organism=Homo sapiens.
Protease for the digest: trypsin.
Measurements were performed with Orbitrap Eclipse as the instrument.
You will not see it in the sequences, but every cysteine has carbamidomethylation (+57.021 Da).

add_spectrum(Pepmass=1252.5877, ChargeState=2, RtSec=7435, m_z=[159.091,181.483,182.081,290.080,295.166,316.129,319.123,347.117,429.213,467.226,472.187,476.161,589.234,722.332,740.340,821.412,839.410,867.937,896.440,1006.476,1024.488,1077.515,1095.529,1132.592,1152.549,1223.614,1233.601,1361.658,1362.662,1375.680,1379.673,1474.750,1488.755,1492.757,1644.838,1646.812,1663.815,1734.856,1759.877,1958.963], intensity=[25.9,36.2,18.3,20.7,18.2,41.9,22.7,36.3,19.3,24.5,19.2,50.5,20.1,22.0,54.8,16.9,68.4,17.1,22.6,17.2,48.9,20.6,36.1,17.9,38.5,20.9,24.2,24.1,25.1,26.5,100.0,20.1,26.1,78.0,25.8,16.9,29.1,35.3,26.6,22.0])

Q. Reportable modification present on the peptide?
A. Modifications to report: none.

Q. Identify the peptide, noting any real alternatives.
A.
* ECISIHVGQAGVQIGNACWELY (99%)

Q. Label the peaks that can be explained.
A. immonium W at 159.091, y1 at 182.081, b2 at 290.080, y2 at 295.166, int. WE at 316.129, int. CW-CO at 319.123, int. CW at 347.117, int. WEL at 429.213, b4-H2O at 472.187, int. CWE at 476.161, b6-H2O at 722.332, b6 at 740.340, b7 at 839.410, b17²⁺ at 867.937, b9-H2O at 1006.476, b9 at 1024.488, b10-H2O at 1077.515, b10 at 1095.529, b11 at 1152.549, b12-H2O at 1233.601, b13-H2O at 1361.658, b13-NH3 at 1362.662, b13 at 1379.673, b14-H2O at 1474.750, b14 at 1492.757, b16-NH3 at 1646.812, b16 at 1663.815, b17 at 1734.856

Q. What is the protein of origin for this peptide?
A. Tubulin alpha-1A chain (TUBA1A, Q71U36), residues 3 to 24 (other genes whose proteins hold it: 4).

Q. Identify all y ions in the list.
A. y1 and y2.